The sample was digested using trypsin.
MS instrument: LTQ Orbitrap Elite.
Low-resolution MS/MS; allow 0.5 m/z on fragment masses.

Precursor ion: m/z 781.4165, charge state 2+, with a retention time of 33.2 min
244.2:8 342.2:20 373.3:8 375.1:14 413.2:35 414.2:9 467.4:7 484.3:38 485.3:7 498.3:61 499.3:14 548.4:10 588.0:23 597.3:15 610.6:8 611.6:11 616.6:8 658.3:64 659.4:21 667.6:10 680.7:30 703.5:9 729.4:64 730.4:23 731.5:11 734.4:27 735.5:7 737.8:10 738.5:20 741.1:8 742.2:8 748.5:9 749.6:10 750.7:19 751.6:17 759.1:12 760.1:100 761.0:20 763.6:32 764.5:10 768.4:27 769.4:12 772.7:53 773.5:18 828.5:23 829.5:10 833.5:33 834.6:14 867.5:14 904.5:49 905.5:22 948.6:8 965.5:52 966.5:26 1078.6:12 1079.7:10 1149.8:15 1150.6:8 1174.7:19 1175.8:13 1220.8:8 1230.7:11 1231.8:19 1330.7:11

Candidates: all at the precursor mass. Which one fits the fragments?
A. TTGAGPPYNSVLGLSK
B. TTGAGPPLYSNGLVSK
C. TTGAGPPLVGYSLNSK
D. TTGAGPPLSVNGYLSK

Which one? C, TTGAGPPLVGYSLNSK. Count the b and y ions that match: 8 for A, 8 for B, 10 for C and 8 for D.

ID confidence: 99%
Peak annotations: 548.4 y5, 768.4 y7 +GY, 867.5 y8 +V, 1174.7 y11 +PPL, 588.0 y11++, 1231.8 y12 +G, 616.6 y12++, 680.7 y14++ +GA, 467.4 b6-H2O, 833.5 b10-H2O, 772.7 parent-H2O++, 769.4 y7 isotope, 834.6 b10-H2O isotope, 1175.8 y11 isotope